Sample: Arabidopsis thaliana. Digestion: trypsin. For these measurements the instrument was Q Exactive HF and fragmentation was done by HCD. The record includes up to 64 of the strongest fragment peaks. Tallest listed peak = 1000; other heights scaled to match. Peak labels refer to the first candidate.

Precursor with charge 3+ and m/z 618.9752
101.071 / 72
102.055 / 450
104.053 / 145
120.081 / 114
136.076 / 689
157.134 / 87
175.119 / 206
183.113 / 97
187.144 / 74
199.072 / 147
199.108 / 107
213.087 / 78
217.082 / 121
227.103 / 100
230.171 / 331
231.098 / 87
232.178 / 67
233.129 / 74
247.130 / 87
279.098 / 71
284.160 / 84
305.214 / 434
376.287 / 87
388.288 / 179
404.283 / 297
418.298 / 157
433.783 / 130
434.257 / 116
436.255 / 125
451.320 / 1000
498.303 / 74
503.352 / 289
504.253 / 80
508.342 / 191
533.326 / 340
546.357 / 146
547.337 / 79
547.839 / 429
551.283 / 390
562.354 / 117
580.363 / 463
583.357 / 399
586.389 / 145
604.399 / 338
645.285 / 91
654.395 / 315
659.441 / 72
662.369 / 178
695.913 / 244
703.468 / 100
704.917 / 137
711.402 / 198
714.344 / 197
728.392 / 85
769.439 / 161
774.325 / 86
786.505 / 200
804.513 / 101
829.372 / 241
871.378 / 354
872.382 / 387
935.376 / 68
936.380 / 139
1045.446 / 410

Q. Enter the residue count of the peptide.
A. The peptide has 10 residues.

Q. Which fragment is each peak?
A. 102.055 is E immonium; 104.053 is M immonium; 136.076 is Y immonium; 305.214 is intact tag; 436.255 is b1; 451.320 is y1; 551.283 is b2; 562.354 is y2-H2O; 580.363 is y2; 711.402 is y3; 714.344 is b3; 829.372 is b4; 1045.446 is b6

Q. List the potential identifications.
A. (+304.21)-MDYDTDVMEK(+304.21)
P(correct): 99%
Probably mixed in: (+304.21)-VVTVTLPEEEM(+15.99)ER/3 at m/z 618.00, with 175.119 is y1; 503.352 is b2; 604.399 is b3; 703.468 is b4; 804.513 is b5; 935.376 is y7